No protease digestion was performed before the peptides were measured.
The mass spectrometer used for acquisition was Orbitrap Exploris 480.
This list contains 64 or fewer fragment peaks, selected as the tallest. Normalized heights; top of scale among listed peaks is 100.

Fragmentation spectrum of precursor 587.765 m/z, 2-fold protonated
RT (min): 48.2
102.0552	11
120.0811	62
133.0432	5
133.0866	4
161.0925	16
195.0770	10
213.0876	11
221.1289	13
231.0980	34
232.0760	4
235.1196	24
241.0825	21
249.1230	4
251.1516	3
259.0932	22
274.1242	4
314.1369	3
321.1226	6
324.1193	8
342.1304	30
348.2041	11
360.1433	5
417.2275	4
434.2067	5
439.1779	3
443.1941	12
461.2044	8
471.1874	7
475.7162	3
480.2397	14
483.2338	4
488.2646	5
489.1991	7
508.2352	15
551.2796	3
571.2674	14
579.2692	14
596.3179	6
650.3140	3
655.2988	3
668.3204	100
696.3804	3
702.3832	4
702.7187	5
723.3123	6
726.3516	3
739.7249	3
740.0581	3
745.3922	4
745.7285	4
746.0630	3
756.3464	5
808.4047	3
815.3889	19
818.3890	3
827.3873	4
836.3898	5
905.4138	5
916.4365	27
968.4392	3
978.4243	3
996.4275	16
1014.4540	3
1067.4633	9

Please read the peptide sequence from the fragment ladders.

From precursor m/z 587.765 and charge 2+, the neutral mass comes to 1173.515 Da.

y series, read from the C-terminus, starting from water plus a proton (19.018):
y2 161.0925: +142.0747 = perhaps A + A
y3 321.1226: +160.0301 = C(+57.02)
y4 434.2067: +113.0841 = L/I
y5 571.2674: +137.0607 = H
y6 668.3204: +97.0530 = P
y7 815.3889: +147.0685 = F
y8 916.4365: +101.0476 = T
Last y ion to whole peptide (MH+): 258.09 = perhaps E + E

b series, N-terminal residue first, counted from a proton (1.007):
b2 259.0932: +258.0859 = perhaps E + E
b3 360.1433: +101.0501 = T

From these steps alone: [258.0859 Da]TFPHLC(cam)[142.0747 Da]. L = Leu or Ile.

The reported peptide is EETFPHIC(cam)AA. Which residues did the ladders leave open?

The gap of 258.0859 is EE, calculated 258.085.
The gap of 142.0747 is AA, calculated 142.074.
Total: 1173.512 Da calculated, 1173.515 Da from the precursor.

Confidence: high
Explained peaks: 161.0925 -> y(2) +AA, 321.1226 -> y(3) +C(cam), 434.2067 -> y(4) +I, 571.2674 -> y(5) +H, 668.3204 -> y(6) +P, 815.3889 -> y(7) +F, 916.4365 -> y(8) +T, 259.0932 -> b(2) +EE, 360.1433 -> b(3) +T, 241.0825 -> b(2)-H2O, 342.1304 -> b(3)-H2O, 489.1991 -> b(4)-H2O, 723.3123 -> b(6)-H2O, 836.3898 -> b(7)-H2O, 996.4275 -> b(8)-H2O, 1067.4633 -> b(9)-H2O, 102.0552 -> a(1), 231.0980 -> a(2), 221.1289 -> TF-CO internal, 232.0760 -> C(cam)A internal, 235.1196 -> PH internal, 249.1230 -> TF internal, 251.1516 -> HI internal, 274.1242 -> IC(cam) internal, 348.2041 -> PHI internal, 483.2338 -> TFPH internal, 508.2352 -> PHIC(cam) internal, 579.2692 -> PHIC(cam)A internal, 120.0811 -> Imm-F, 133.0432 -> Imm-C(cam)